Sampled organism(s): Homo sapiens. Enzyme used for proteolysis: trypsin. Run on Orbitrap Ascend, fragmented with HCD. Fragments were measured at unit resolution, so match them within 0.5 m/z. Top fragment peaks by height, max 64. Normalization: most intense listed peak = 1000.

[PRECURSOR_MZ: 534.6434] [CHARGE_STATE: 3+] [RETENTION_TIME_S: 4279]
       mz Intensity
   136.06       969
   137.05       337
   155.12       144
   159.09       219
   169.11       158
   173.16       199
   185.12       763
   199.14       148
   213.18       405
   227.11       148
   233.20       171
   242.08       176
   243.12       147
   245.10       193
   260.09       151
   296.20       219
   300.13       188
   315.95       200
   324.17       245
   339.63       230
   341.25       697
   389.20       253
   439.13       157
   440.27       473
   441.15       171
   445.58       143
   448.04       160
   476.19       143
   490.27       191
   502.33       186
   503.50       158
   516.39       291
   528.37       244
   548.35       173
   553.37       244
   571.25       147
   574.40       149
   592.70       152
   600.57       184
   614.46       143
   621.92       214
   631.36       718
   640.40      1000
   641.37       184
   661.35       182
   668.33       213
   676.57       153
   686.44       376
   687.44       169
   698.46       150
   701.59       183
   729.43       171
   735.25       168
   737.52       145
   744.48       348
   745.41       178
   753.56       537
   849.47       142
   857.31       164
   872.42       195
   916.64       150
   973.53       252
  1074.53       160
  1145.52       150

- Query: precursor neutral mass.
  It is 1600.908 Da, since (m/z − 1.00728) × 3 gives that value.

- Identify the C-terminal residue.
  It is lysine (K).

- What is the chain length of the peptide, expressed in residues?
  Length: 14 residues.

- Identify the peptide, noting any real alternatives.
  VLFPATGYLSIVWK(+8) - 99%

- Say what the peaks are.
  m/z 136.06: immonium Y
m/z 155.12: y1
m/z 159.09: immonium W
m/z 185.12: a2
m/z 213.18: b2
m/z 324.17: y2-NH3
m/z 341.25: y2
m/z 440.27: y3
m/z 441.15: y3 isotope
m/z 516.39: b10-H2O^2
m/z 528.37: b5
m/z 553.37: y4
m/z 621.92: y11^2
m/z 631.36: b12^2
m/z 640.40: y5
m/z 641.37: y5 isotope
m/z 686.44: b7
m/z 687.44: b7 isotope
m/z 753.56: y6
m/z 849.47: b8
m/z 916.64: y7
m/z 973.53: y8
m/z 1074.53: y9
m/z 1145.52: y10

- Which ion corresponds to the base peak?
  The peak at m/z 640.40 is y5: the last 5 residues (SIVWK), charge 1+.

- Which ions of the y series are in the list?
  y1, y2, y3, y4, y5, y6, y7, y8, y9, y10 and y11.

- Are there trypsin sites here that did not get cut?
  No, none.